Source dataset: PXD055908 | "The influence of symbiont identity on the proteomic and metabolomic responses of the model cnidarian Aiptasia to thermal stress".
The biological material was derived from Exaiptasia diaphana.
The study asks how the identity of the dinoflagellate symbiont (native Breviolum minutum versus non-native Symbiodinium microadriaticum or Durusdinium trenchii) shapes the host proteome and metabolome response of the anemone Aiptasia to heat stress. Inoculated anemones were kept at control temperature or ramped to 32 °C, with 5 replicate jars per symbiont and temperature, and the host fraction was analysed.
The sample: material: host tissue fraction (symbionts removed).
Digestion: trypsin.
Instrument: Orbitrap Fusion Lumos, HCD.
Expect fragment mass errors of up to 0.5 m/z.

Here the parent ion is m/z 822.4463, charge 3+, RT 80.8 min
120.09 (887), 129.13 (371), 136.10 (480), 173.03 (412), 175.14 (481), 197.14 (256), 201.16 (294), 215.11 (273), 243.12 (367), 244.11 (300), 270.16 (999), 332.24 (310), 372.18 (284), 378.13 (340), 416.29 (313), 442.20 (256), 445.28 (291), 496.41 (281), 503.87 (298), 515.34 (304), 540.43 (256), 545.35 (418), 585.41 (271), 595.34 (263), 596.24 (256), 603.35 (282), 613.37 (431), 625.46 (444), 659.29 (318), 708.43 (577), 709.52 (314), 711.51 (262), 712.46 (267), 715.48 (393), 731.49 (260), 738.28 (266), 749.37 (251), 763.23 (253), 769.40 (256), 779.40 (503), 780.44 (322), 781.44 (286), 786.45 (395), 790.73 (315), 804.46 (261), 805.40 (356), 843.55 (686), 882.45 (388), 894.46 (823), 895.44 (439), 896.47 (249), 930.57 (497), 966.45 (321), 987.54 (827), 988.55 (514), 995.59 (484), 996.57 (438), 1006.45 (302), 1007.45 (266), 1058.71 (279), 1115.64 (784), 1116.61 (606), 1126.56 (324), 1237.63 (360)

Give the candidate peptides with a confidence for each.
QLEELPGDILEIGAGSGASLNLLR (secure, 99%)

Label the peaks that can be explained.
m/z 175.14: y1
m/z 201.16: y3++
m/z 515.34: y4
m/z 585.41: a5
m/z 595.34: b5-H2O
m/z 613.37: b5
m/z 715.48: y6
m/z 749.37: b7-H2O
m/z 769.40: y7-NH3
m/z 786.45: y7
m/z 843.55: y8
m/z 882.45: b8
m/z 930.57: y9
m/z 987.54: y10
m/z 988.55: y10 13C
m/z 995.59: b9
m/z 1058.71: y11
m/z 1115.64: y12
m/z 1116.61: y12 13C
m/z 1237.63: b11